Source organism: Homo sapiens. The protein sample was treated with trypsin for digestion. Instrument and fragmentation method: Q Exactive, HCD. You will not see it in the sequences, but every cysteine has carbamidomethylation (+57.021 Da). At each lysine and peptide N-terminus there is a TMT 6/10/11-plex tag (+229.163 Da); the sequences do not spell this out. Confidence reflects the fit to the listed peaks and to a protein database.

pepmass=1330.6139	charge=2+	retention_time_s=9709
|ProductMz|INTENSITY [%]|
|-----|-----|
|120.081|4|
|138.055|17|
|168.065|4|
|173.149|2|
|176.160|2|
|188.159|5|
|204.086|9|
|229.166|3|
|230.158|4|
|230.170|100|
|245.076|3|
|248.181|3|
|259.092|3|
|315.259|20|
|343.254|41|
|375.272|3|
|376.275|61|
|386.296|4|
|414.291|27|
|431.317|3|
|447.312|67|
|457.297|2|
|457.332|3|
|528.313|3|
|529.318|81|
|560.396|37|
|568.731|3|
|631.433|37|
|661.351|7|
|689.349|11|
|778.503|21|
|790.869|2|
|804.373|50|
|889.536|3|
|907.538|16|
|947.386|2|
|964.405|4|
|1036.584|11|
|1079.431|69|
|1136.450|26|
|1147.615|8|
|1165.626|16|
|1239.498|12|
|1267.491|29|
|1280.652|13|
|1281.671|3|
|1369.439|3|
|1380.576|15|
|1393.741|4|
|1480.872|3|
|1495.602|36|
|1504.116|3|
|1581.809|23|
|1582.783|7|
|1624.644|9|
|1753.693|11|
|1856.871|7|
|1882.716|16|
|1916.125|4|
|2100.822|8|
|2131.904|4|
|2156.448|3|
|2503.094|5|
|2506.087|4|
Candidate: LADCDCDGMLDEEEFALAK
Probability: 99%
Runners-up: -
PTMs: only the fixed ones | Calculated mass: 2659.2221 Da | Precursor neutral mass: 2659.213 Da
Marked peaks: 376.275 y(1)+, 447.312 y(2)+, 560.396 y(3)+, 631.433 y(4)+, 778.503 y(5)+, 907.538 y(6)+, 1036.584 y(7)+, 1165.626 y(8)+, 1280.652 y(9)+, 1393.741 y(10)+, 1581.809 y(12)+, 1856.871 y(14)+, 2131.904 y(16)+, 343.254 b(1)+, 414.291 b(2)+, 529.318 b(3)+, 689.349 b(4)+, 804.373 b(5)+, 964.405 b(6)+, 1079.431 b(7)+, 1136.450 b(8)+, 1267.491 b(9)+, 1380.576 b(10)+, 1495.602 b(11)+, 1624.644 b(12)+, 1753.693 b(13)+, 1882.716 b(14)+, 2100.822 b(16)+, 889.536 y(6)-H2O+, 1147.615 y(8)-H2O+, 315.259 a(1)+, 386.296 a(2)+, 661.351 a(4)+, 1239.498 a(9)+, 245.076 internal DE, 259.092 internal EE, 120.081 F immonium, 230.170 tag ion